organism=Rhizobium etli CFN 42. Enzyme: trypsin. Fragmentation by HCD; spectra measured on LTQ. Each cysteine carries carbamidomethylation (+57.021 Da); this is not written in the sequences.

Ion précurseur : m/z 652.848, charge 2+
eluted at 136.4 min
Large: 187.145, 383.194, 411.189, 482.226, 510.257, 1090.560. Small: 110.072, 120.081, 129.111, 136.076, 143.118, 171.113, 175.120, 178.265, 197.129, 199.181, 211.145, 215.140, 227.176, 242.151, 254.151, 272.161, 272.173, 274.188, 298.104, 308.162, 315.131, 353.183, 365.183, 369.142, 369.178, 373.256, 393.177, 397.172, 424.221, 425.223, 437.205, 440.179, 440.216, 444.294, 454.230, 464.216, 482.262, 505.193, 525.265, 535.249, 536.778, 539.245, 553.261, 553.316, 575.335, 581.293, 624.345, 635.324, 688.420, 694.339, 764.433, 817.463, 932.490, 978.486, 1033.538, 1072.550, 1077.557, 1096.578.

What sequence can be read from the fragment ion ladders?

For precursor m/z 652.848 and charge 2+: neutral mass 1303.681 Da.

The y series is read from the C-terminus and starts from water plus a proton (19.018):
y1 175.120: +156.102 = R
y2 274.188: +99.068 = V
y3 373.256: +99.068 = V
y4 444.294: +71.038 = A
y5 575.335: +131.041 = M
y6 688.420: +113.085 = L/I
y7 817.463: +129.043 = E
y8 932.490: +115.027 = D
y9 1033.538: +101.048 = T
y10 1090.560: +57.022 = G
Between the last y ion and the whole peptide (MH+): 214.13 = tentatively L/I + T, order unknown

b ions: N-terminus first, starting mass one proton (1.007):
b2 215.140: +214.133 = tentatively L/I + T, order unknown
b3 272.161: +57.021 = G

Putting the steps together: <214.133>GTDELMAVVR. This is not a full sequence. L is written for L/I.

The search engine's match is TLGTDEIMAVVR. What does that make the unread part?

214.133: TL, 214.132 by calculation
Peptide mass: 1303.681 Da (calculated).

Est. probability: 0.99
Peaks accounted for:
1090.560 → y10
187.145 → a2
932.490 → y8
575.335 → y5
215.140 → b2
817.463 → y7
688.420 → y6
1033.538 → y9
1072.550 → y10-18
444.294 → y4
175.120 → y1
254.151 → b3-18
536.778 → y10-18^2+
197.129 → b2-18
272.161 → b3
274.188 → y2
373.256 → y3